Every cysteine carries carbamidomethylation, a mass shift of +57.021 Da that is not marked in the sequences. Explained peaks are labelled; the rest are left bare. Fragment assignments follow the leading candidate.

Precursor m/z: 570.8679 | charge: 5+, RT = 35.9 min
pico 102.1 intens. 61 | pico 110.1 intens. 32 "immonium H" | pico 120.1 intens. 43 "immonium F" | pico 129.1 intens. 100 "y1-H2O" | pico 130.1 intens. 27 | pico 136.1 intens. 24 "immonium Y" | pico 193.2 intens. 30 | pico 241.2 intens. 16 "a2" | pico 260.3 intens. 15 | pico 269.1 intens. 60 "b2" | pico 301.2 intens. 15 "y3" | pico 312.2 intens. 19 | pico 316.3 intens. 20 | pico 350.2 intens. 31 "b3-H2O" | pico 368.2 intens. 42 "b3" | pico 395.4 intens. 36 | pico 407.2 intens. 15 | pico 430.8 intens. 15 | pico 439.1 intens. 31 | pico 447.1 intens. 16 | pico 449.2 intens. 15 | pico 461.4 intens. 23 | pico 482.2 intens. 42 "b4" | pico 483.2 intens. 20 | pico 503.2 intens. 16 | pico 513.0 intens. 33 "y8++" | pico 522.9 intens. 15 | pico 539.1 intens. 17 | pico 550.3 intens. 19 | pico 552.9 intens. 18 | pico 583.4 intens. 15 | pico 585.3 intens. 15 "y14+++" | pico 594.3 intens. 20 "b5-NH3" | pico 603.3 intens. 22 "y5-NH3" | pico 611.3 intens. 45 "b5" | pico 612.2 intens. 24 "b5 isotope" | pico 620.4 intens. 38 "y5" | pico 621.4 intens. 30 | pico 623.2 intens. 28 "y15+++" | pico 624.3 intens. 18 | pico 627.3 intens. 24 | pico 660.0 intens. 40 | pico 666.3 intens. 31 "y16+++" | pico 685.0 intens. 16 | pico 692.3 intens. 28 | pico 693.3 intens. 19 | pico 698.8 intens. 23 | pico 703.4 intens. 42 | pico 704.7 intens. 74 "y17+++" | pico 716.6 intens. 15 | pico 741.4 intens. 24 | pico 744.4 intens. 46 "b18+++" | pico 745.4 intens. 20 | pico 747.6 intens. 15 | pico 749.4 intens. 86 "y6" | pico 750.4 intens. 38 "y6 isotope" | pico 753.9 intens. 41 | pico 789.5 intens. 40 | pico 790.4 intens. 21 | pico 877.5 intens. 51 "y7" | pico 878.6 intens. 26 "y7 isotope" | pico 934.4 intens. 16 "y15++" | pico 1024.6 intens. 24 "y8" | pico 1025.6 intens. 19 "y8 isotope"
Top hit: HMVNEEDENQDRETVFKEYRPGK [firm]
Theoretical neutral mass: 2849.3039 Da
Bond coverage: 13 of 22
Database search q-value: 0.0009
Source protein: Nexilin (Nexn, Q7TPW1)
Measured neutral mass: 2849.303 Da
Order not fixed by the main ion series: H1-M2, Q10-V15, Y19-R20, P21-K23

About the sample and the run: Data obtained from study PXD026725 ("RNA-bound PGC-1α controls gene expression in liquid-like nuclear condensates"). Sample from Mus musculus. The digesting enzyme was trypsin. MS2 resolution: low (0.5 m/z tolerance).